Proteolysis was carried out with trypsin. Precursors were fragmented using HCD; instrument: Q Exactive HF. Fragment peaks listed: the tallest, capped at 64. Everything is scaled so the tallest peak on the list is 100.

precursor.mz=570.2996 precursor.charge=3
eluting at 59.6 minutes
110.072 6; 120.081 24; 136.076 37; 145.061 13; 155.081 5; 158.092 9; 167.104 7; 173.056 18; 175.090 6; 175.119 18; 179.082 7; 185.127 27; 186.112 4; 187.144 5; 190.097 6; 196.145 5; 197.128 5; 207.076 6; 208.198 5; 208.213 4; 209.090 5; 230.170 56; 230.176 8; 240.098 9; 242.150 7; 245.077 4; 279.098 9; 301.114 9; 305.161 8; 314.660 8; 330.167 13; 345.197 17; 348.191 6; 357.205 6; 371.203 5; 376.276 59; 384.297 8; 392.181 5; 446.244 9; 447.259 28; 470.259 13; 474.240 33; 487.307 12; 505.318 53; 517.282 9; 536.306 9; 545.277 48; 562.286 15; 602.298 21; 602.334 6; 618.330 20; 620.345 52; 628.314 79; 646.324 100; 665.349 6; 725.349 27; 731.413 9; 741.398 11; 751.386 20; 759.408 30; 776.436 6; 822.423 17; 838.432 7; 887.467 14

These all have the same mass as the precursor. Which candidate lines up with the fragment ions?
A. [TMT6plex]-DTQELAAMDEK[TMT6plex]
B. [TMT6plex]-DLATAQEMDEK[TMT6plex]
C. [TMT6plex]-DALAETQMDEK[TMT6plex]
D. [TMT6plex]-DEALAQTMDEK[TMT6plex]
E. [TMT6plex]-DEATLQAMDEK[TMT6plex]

E. Matching b and y ions: 8 for A, 5 for B, 5 for C, 8 for D and 12 for E.

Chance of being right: 0.99
Fragment matches:
tag ion: 230.170
int LQ: 242.150
int DE: 245.077
b1: 345.197
y1: 376.276
a2: 446.244
b2: 474.240
y2-H2O: 487.307
y2: 505.318
a3: 517.282
b3: 545.277
y3-H2O: 602.334
y9²⁺: 618.330
y3: 620.345
b4-H2O: 628.314
b4: 646.324
a5: 731.413
b5-H2O: 741.398
y4: 751.386
b5: 759.408
y5: 822.423
b6: 887.467